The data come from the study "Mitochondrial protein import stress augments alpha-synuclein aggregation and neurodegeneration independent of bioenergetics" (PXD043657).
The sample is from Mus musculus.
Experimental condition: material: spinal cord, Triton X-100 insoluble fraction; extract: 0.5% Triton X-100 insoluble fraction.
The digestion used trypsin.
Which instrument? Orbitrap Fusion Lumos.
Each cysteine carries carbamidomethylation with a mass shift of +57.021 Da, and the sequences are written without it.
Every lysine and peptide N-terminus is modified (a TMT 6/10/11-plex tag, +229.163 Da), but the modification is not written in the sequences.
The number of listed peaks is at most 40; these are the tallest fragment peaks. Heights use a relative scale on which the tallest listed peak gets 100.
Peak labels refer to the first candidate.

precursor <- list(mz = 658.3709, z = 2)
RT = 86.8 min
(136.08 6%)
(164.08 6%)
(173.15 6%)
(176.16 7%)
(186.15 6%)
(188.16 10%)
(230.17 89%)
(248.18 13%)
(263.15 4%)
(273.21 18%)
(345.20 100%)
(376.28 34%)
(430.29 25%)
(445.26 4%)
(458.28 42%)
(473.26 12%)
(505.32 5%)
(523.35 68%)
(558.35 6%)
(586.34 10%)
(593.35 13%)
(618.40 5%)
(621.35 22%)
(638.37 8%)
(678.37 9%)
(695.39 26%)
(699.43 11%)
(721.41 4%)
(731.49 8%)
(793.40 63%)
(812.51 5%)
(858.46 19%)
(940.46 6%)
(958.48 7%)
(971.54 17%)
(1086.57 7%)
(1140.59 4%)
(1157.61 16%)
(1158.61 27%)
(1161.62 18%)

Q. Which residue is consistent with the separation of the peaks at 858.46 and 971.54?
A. Gap 113.08: leucine or isoleucine (L/I), residue mass 113.08.

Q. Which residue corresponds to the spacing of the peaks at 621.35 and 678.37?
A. Between the peaks lies a gap of 57.02, matching glycine (G), for which the residue mass is 57.02.

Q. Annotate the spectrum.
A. {"y1 +K": 376.28, "y2 +F": 523.35, "y3 +D": 638.37, "y4 +G": 695.39, "y5 +Y": 858.46, "y6 +L": 971.54, "b1 +D": 345.20, "b2 +L": 458.28, "b3 +Y": 621.35, "b4 +G": 678.37, "b5 +D": 793.40, "b6 +F": 940.46, "a2": 430.29, "a3": 593.35, "imm(Y)": 136.08, "cleaved tag": 230.17}

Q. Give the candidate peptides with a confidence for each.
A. DLYGDFK
Confidence in the match: 99%
Other contenders: none
Apparently also in the isolation window: DQILLEK (2+), giving b2 473.26, y2 505.32, b3 586.34, y3 618.40, b4 699.43, y4 731.49, b5 812.51